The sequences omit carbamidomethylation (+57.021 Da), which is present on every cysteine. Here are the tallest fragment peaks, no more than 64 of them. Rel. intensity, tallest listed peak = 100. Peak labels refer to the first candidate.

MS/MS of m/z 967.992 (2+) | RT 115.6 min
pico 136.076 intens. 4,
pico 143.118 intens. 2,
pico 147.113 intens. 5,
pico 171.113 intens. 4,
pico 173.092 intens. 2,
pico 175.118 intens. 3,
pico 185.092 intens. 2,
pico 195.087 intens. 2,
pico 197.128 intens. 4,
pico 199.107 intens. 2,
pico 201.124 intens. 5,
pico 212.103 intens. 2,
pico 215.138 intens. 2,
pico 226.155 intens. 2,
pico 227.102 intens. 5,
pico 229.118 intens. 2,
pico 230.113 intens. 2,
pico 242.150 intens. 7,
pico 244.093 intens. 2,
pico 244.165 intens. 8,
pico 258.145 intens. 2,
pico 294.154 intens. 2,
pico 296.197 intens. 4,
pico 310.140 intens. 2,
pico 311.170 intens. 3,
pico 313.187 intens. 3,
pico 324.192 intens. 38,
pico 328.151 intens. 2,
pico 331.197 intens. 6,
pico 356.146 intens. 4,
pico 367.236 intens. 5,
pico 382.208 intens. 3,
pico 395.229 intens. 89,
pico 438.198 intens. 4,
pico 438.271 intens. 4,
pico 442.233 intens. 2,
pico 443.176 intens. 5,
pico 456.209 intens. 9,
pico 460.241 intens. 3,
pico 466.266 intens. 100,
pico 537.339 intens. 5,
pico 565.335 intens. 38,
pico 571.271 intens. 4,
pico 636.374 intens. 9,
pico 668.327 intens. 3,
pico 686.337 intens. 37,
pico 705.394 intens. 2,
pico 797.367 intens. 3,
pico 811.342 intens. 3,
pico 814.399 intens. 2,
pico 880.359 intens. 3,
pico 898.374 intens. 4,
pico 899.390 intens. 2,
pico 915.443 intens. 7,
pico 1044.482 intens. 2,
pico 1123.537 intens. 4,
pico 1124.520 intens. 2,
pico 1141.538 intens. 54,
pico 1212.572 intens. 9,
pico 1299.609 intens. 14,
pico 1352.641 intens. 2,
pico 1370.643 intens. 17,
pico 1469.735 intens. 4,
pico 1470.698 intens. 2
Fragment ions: 147.113 y1 +K | 244.165 y2 +P | 331.197 y3 +S | 460.241 y4 +E | 686.337 y6 +PE | 814.399 y7 +Q | 915.443 y8 +T | 1044.482 y9 +E | 1141.538 y10 +P | 571.271 y10(2+) | 1212.572 y11 +A | 1299.609 y12 +S | 1370.643 y13 +A | 324.192 b3 +(pyro)-QIV | 395.229 b4 +A | 466.266 b5 +A | 565.335 b6 +V | 636.374 b7 +A | 226.155 y2-H2O | 313.187 y3-H2O | 442.233 y4-H2O | 668.327 y6-H2O | 797.367 y7-NH3 | 1123.537 y10-H2O | 1124.520 y10-NH3 | 1352.641 y13-H2O | 705.394 b8-H2O | 197.128 a2 | 296.197 a3 | 367.236 a4 | 438.271 a5 | 537.339 a6 | 143.118 int VA-CO | 171.113 int VA | 185.092 int SP | 199.107 int PE-CO | 212.103 int TQ-H2O | 227.102 int PE | 230.113 int TQ | 242.150 int VAA | 258.145 int VAS | 310.140 int PET-H2O | 328.151 int PET | 356.146 int PEE | 443.176 int PEES | 456.209 int PETQ
ID: (pyro)-QIVAAVASAPETQPEESPK, probability 99%
Elemental formula: C84H135N21O31
Bond coverage: 15 of 18
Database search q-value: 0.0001
Species: Caenorhabditis elegans
Precursor neutral mass: 1933.969 Da
Order taken from the database: Q1-V3, P14-E15

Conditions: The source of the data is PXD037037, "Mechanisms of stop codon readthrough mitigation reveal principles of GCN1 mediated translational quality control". Organisms in this study: Caenorhabditis elegans and Homo sapiens. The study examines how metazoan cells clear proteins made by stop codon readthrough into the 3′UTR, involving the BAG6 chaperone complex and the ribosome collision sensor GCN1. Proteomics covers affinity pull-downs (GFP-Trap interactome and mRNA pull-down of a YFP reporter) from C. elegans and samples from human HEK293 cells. The proteins underwent trypsin digestion. Spectra were recorded on Q Exactive HF using HCD fragmentation.